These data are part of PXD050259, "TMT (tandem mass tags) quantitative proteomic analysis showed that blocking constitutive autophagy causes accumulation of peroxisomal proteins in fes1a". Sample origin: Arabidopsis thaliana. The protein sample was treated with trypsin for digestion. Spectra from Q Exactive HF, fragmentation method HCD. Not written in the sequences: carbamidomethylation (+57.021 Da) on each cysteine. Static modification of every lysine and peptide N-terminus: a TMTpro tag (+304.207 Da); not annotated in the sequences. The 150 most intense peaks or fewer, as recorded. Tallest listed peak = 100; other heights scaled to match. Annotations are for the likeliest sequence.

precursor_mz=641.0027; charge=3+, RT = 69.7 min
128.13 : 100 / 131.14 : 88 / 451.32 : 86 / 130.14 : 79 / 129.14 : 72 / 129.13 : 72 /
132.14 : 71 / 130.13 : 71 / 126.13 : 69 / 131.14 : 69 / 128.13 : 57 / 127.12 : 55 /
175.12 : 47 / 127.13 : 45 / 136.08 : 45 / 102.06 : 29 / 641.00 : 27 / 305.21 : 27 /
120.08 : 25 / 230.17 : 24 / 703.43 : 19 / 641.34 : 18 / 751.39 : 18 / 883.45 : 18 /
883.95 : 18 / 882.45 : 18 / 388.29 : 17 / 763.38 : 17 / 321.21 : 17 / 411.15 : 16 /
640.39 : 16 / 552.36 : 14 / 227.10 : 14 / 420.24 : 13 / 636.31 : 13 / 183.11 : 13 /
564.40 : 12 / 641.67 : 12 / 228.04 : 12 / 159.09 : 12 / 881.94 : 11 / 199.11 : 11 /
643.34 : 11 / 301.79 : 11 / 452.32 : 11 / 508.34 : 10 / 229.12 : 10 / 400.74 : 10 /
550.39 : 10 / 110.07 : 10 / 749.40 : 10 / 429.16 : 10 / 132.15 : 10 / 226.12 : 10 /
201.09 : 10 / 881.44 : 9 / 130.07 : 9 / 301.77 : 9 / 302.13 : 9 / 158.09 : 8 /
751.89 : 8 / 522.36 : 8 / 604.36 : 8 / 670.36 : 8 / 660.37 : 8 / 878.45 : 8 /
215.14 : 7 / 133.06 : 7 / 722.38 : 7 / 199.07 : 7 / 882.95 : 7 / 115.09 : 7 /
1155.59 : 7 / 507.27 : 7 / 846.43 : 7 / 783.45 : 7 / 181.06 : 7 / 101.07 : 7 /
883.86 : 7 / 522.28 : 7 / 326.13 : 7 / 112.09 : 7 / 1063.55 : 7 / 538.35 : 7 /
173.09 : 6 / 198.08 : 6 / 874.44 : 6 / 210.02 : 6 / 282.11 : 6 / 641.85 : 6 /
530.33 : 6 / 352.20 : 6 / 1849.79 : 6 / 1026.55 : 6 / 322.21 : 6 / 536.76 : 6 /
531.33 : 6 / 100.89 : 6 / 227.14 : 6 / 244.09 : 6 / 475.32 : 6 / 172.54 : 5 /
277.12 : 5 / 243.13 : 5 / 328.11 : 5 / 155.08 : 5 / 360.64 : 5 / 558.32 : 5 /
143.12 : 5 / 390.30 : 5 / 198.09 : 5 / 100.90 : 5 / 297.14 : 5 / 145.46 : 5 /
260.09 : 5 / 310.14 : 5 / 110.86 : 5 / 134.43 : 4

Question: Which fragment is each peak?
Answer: immonium E 102.06 | immonium R-NH3 112.09 | reporter 126.13 | reporter 127.12 | reporter 127.13 | reporter 128.13 | reporter 128.13 | reporter 129.13 | reporter 129.14 | reporter 130.13 | reporter 130.14 | reporter 131.14 | reporter 131.14 | reporter 132.14 | reporter 132.15 | y1-NH3 158.09 | y1 175.12 | cleaved tag 305.21 | y6^2+ 400.74 | b1 420.24 | b2 507.27 | y8^2+ 522.28 | b3 636.31 | precursor^3+ 641.00 | precursor^3+ isotope 641.34 | precursor^3+ 2nd isotope 641.67 | y10^2+ 643.34 | y5-NH3 670.36 | b4 749.40 | y12^2+ 751.39 | y12^2+ isotope 751.89 | y6-NH3 783.45 | b5 878.45 | y9-NH3 1155.59

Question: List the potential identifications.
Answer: DSEIENELNELRR (confident)